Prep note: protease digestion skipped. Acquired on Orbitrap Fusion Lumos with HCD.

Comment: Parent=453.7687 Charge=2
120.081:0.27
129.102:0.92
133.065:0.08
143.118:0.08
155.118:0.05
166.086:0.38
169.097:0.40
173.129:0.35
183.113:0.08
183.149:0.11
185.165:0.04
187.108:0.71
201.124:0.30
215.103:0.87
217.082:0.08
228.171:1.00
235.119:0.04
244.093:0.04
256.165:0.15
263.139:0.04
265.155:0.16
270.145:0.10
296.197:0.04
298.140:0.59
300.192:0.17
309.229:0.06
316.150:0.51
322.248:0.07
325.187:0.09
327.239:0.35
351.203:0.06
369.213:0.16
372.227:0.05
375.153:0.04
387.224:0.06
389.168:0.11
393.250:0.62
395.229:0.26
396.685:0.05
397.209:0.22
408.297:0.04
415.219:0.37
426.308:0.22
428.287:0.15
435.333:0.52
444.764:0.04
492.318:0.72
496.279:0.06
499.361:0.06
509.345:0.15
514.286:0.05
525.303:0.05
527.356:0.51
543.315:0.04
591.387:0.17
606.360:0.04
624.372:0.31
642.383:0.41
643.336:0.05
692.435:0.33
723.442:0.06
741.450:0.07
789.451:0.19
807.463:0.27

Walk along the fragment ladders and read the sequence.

Precursor record: m/z 453.7687 | charge 2+ | neutral mass 905.523 Da.

The y series goes from the C-terminus, and its starting value is water plus a proton (19.018):
y1 166.086: +147.068 = F
y2 265.155: +99.069 = V
y3 393.250: +128.095 = K
y4 492.318: +99.068 = V
y5 591.387: +99.069 = V
y6 692.435: +101.048 = T
y7 807.463: +115.028 = D
Between the last y ion and the whole peptide (MH+): 99.07 = V

Reading the b ions from the N-terminus, with a proton (1.007) as the start:
b2 215.103: +214.096 = possibly D + V (order not shown)
b3 316.150: +101.047 = T
b4 415.219: +99.069 = V
b5 514.286: +99.067 = V
b6 642.383: +128.097 = K
b7 741.450: +99.067 = V
Remainder from the last b ion to MH+ minus water: 147.07 = F

The matched peptide reads VDTVVKVF and has a calculated mass of 905.522 Da.

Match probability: 0.99
Peaks accounted for:
mz,ion
166.086,y1
265.155,y2
393.250,y3
492.318,y4
591.387,y5
296.197,y5++
692.435,y6
807.463,y7
215.103,b2
316.150,b3
415.219,b4
514.286,b5
642.383,b6
741.450,b7
789.451,y7-H2O
395.229,y7-H2O++
298.140,b3-H2O
397.209,b4-H2O
496.279,b5-H2O
624.372,b6-H2O
723.442,b7-H2O
187.108,a2
387.224,a4
444.764,precursor-H2O++
173.129,internal TV-CO
183.113,internal TV-H2O
201.124,internal TV
217.082,internal DT
228.171,internal VK
300.192,internal TVV
327.239,internal VVK
426.308,internal VVKV
428.287,internal TVVK
120.081,F immonium